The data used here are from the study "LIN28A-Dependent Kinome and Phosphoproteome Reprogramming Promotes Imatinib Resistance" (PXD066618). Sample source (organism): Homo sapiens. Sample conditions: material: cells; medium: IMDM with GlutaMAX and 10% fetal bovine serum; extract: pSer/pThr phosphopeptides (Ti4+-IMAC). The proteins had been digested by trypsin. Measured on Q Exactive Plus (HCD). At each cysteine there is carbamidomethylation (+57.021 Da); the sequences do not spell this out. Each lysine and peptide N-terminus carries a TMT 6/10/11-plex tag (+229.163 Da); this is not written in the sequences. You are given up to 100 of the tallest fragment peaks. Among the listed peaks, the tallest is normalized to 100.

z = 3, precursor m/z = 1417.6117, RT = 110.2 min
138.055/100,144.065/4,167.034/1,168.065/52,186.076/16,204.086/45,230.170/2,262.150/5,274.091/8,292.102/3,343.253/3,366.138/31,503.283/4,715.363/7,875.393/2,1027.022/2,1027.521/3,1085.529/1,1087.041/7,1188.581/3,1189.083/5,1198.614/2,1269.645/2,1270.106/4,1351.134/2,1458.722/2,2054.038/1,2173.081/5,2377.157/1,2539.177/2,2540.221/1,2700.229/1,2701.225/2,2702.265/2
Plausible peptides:
1. LCPDCPLLAPLN(HexNAc5Hex6NeuAc1)DSR picked at isotope +2 (prob. 90%)
Modifications: an N-glycan of composition HexNAc5Hex6NeuAc1 on N12; Chemical formula: C168[13C]4H283N28[15N]O89S2; Theoretical neutral mass: 4247.8056 Da; Matched intensity: 93%; Bonds covered: 8 of 14; Protein match: Alpha-2-HS-glycoprotein (AHSG, P12763); Protein positions: 145-159; Taxon: Bos taurus; Residues whose order the peaks leave open: P3-D4, P6-L7, P10-D13, S14-R15
What each peak is: 262.150 -> y2, 343.253 -> b1, 503.283 -> b2, 715.363 -> b4, 875.393 -> b5, 1085.529 -> b7, 1198.614 -> b8, 1269.645 -> b9, 138.055 -> ox HexNAc fragment, 144.065 -> ox HexNAc fragment, 168.065 -> ox HexNAc-2H2O, 186.076 -> ox HexNAc-H2O, 204.086 -> ox HexNAc, 274.091 -> ox NeuAc-H2O, 292.102 -> ox NeuAc, 366.138 -> ox HexHexNAc, 1087.041 -> Y1++, 1188.581 -> Y2++, 2173.081 -> Y1, 230.170 -> whole tag, 1189.083 -> Y2++ isotope